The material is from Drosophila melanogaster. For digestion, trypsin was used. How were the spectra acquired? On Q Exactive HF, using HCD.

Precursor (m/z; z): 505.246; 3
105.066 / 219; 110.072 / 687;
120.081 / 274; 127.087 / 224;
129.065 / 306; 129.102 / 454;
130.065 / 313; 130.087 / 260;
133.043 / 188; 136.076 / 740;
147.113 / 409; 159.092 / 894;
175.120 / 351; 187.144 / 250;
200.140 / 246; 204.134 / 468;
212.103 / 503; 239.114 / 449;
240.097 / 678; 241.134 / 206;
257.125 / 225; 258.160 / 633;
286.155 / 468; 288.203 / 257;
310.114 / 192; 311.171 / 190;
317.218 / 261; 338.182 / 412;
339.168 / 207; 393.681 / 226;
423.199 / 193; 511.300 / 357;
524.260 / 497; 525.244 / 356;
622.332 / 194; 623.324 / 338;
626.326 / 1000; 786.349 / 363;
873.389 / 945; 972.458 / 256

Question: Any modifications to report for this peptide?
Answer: Yes, the peptide has carbamidomethylation on C7 and deamidation on N8.

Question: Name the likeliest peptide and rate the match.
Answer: QQVWVSC[Carbamidomethyl]N[Deamidated]GHLGK (confidence 0.99)

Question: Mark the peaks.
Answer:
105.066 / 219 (?); 110.072 / 687 (immonium H);
120.081 / 274 (?); 127.087 / 224 (?);
129.065 / 306 (?); 129.102 / 454 (y(1)-H2O+);
130.065 / 313 (?); 130.087 / 260 (y(1)-NH3+);
133.043 / 188 (immonium C(cam)); 136.076 / 740 (?);
147.113 / 409 (y(1)+); 159.092 / 894 (immonium W);
175.120 / 351 (?); 187.144 / 250 (?);
200.140 / 246 (?); 204.134 / 468 (y(2)+);
212.103 / 503 (?); 239.114 / 449 (b(2)-H2O+);
240.097 / 678 (b(2)-NH3+); 241.134 / 206 (?);
257.125 / 225 (b(2)+); 258.160 / 633 (VW-CO internal);
286.155 / 468 (VW internal); 288.203 / 257 (?);
310.114 / 192 (N[Deamidated]GH internal); 311.171 / 190 (?);
317.218 / 261 (y(3)+); 338.182 / 412 (b(3)-H2O+);
339.168 / 207 (b(3)-NH3+); 393.681 / 226 (y(7)++);
423.199 / 193 (N[Deamidated]GHL internal); 511.300 / 357 (y(5)+);
524.260 / 497 (b(4)-H2O+); 525.244 / 356 (b(4)-NH3+);
622.332 / 194 (?); 623.324 / 338 (b(5)-H2O+);
626.326 / 1000 (y(6)+); 786.349 / 363 (y(7)+);
873.389 / 945 (y(8)+); 972.458 / 256 (y(9)+)

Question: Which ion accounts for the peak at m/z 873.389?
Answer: m/z: 873.389 | Ion: y(8)+ | Description: the last 8 residues (SCNGHLGK), charge 1+